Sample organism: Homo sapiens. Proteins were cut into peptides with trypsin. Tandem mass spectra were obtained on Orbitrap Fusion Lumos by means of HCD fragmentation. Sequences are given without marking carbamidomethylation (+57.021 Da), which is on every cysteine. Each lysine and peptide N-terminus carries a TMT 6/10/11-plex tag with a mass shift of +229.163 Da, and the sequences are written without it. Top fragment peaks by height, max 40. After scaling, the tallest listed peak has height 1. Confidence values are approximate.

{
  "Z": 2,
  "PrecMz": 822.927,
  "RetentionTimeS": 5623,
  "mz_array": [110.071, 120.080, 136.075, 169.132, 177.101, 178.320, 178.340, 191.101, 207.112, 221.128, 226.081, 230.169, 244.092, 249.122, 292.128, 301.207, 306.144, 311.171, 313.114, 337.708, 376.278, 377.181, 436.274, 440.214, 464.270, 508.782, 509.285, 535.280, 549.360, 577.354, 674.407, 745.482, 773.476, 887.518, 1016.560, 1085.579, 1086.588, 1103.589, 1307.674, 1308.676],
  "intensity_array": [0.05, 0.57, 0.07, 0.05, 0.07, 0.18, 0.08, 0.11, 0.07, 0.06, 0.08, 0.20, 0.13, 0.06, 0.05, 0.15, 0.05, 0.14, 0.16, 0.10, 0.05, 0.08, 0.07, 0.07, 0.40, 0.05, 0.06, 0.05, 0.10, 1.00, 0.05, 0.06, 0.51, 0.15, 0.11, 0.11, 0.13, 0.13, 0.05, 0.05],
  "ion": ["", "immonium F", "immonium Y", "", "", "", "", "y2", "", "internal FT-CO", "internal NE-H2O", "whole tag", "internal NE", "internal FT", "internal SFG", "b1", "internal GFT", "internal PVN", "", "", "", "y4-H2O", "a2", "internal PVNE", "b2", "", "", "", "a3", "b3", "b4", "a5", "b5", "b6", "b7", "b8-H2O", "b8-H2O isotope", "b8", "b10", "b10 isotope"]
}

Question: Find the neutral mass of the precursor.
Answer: Mass (neutral) 1643.839 Da, computed as (m/z − 1.00728) × 2.

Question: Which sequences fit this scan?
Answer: AYLPVNESFGFTA 0.99

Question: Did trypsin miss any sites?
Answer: There are none.

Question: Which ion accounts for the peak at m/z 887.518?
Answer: You are looking at b6 at m/z 887.518, which corresponds to the first 6 residues (AYLPVN), charge 1+.

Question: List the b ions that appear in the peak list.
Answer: b1, b2, b3, b4, b5, b6, b7, b8 and b10.

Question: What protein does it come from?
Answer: Elongation factor 2 (EEF2, P13639), residues 786 to 798.